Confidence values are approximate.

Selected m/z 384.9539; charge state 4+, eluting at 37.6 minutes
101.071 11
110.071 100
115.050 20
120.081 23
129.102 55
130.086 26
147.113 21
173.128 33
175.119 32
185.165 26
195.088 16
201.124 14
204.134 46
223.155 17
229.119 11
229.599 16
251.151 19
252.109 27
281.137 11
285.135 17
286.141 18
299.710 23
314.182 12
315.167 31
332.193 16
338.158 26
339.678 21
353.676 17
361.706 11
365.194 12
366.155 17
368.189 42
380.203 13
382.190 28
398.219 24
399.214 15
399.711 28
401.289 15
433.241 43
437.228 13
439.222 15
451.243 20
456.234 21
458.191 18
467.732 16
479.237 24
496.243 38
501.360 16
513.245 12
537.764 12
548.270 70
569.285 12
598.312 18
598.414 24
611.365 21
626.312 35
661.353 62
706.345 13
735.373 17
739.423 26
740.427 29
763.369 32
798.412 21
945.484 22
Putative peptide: IGGGGHLFHLDTQGK (very high, 99%)
Error: +1.3 ppm | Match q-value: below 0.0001 | Protein match: Strictosidine synthase subfamily protein (TGME49_289580, S8F003) | Protein positions: 381-395 | Organism: Toxoplasma gondii | Order taken from the database: I1-G2
Annotated peaks: [(147.113, "y1"), (204.134, "y2"), (332.193, "y3"), (433.241, "y4"), (548.270, "y5"), (661.353, "y6"), (798.412, "y7"), (399.711, "y7 2+"), (945.484, "y8"), (598.312, "y10 2+"), (399.214, "y10 3+"), (437.228, "y12 3+"), (456.234, "y13 3+"), (479.237, "b6"), (129.102, "y1-H2O"), (130.086, "y1-NH3"), (314.182, "y3-H2O"), (315.167, "y3-NH3"), (451.243, "a6"), (252.109, "int(GGH)"), (365.194, "int(GGHL)"), (398.219, "int(HLF)"), (513.245, "int(FHLD)"), (101.071, "immonium Q"), (110.071, "immonium H"), (120.081, "immonium F")]

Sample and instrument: The material is from Toxoplasma gondii ME49. Recorded for this sample: strain: ME49; extract: in-gel tryptic digest. Cleaved with trypsin. The instrument was Orbitrap Eclipse.